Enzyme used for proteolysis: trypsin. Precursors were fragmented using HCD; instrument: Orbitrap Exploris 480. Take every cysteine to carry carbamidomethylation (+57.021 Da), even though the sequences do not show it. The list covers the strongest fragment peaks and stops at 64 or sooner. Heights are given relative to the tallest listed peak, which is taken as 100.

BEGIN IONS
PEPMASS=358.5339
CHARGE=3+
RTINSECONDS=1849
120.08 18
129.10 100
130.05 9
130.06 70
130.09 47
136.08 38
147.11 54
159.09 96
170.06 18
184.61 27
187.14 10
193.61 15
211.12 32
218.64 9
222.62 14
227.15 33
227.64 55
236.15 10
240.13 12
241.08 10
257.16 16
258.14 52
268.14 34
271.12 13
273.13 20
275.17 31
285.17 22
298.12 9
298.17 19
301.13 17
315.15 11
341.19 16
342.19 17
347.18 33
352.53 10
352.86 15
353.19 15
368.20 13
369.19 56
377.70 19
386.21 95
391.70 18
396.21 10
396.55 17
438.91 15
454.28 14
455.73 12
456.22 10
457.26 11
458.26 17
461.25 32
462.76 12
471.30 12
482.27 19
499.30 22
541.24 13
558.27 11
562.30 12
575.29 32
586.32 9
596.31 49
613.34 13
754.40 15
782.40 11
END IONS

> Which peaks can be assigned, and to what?
147.11 y1 +K
275.17 y2 +Q
461.25 y3 +W
575.29 y4 +N
285.17 b2 +QR
386.21 b3 +T
193.61 b3++
499.30 b4 +I
613.34 b5 +N
129.10 y1-H2O
130.09 y1-NH3
257.16 y2-H2O
258.14 y2-NH3
222.62 y3-NH3++
558.27 y4-NH3
268.14 b2-NH3
368.20 b3-H2O
369.19 b3-NH3
184.61 b3-H2O++
482.27 b4-NH3
596.31 b5-NH3
298.17 b5-H2O++
782.40 b6-NH3
391.70 b6-NH3++
455.73 b7-NH3++
471.30 a4
352.53 precursor-H2O+++
352.86 precursor-NH3+++
273.13 internal NW-CO
301.13 internal NW
315.15 internal WQ
159.09 imm. W
353.19 precursor-NH3+++ isotope

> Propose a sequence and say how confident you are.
{"QRTINWQK": "99%"}

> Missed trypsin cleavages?
It contains 1, located after R2.

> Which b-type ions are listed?
b2, b3, b4 and b5.

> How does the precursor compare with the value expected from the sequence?
Error +1.9 ppm vs. calculated m/z 358.5332.

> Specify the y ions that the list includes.
y1, y2, y3 and y4.